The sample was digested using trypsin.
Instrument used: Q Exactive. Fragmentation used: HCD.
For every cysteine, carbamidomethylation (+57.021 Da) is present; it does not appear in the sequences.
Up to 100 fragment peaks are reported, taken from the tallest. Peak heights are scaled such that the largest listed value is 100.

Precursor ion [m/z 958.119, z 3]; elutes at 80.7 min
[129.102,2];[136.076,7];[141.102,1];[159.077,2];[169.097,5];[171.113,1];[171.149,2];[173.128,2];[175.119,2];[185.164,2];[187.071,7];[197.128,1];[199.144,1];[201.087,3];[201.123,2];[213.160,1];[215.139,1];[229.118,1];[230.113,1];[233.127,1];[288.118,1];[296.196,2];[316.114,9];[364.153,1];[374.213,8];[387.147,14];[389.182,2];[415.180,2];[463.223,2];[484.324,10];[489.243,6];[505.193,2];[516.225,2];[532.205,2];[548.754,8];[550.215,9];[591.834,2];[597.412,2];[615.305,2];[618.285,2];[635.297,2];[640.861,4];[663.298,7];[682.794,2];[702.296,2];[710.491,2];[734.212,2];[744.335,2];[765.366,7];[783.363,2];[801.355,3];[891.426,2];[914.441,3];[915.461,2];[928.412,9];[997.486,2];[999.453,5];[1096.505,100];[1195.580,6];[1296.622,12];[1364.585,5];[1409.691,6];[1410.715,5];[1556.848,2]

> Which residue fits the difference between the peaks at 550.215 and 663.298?
Between the peaks lies a gap of 113.083, matching leucine or isoleucine (L/I), for which the residue mass is 113.084.

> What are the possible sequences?
  DAEAYLGEDITDAVITVPAYFEDAQR - almost certain

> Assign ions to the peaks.
136.076 (imm Y); 141.102 (int(PA-CO)); 159.077 (a2); 169.097 (int(PA)); 171.113 (int(LG)); 173.128 (int(TV-CO)); 175.119 (y1); 185.164 (int(VI-CO)); 187.071 (b2); 197.128 (int(VP)); 201.087 (int(AE)); 201.123 (int(TV)); 213.160 (int(VI)); 215.139 (int(IT)); 229.118 (int(DI)); 288.118 (a3); 316.114 (b3); 364.153 (int(EAY)); 374.213 (y3); 387.147 (b4); 415.180 (int(LGED)); 489.243 (y4); 532.205 (b5-H2O); 548.754 (y9^2+); 550.215 (b5); 618.285 (y5); 663.298 (b6); 928.412 (y7); 999.453 (y8); 1096.505 (y9); 1195.580 (y10); 1296.622 (y11); 1364.585 (b13)

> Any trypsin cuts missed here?
Missed sites: 0.